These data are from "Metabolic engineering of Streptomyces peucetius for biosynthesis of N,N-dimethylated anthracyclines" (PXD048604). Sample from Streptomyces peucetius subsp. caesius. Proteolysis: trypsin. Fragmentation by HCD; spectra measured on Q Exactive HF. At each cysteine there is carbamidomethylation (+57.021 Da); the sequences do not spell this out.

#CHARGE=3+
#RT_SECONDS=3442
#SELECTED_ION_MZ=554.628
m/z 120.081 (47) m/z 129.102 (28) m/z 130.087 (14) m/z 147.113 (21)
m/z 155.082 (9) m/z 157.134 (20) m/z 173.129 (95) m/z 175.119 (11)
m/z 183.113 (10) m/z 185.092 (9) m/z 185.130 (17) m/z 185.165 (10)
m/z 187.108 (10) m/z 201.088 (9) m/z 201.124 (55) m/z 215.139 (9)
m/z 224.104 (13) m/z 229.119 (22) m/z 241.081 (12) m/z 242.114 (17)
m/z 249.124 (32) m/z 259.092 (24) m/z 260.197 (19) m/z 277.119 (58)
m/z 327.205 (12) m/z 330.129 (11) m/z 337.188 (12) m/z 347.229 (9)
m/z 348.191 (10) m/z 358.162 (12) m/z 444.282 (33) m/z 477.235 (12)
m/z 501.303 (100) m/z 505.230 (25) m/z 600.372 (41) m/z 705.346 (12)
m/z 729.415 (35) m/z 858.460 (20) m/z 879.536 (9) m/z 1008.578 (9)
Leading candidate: TVFELDVEEVGPSLK 0.99
Calculated mass: 1660.8560 Da
Explained intensity: 85%
Cleavages seen: 12 of 14
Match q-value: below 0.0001
From protein: Single-stranded DNA-binding protein (OGH68_18500, A0ABY6I8T7)
Taxon: Streptomyces peucetius
Precursor neutral mass: 1660.862 Da
Annotation: {"y5": 501.303, "a2": 173.129, "FE internal": 277.119, "b2": 201.124, "imm F": 120.081, "y6": 600.372, "y7": 729.415, "y4": 444.282, "FE-CO internal": 249.124, "y1-H2O": 129.102, "FELD internal": 505.230, "EE internal": 259.092, "LD internal": 229.119, "y1": 147.113, "y8": 858.460, "y2": 260.197, "GPS internal": 242.114, "y1-NH3": 130.087, "GPS-H2O internal": 224.104, "b6": 705.346, "EE-H2O internal": 241.081, "ELD internal": 358.162, "b4": 477.235, "b3": 348.191, "b2-H2O": 183.113, "GP internal": 155.082, "y3": 347.229, "PS internal": 185.092}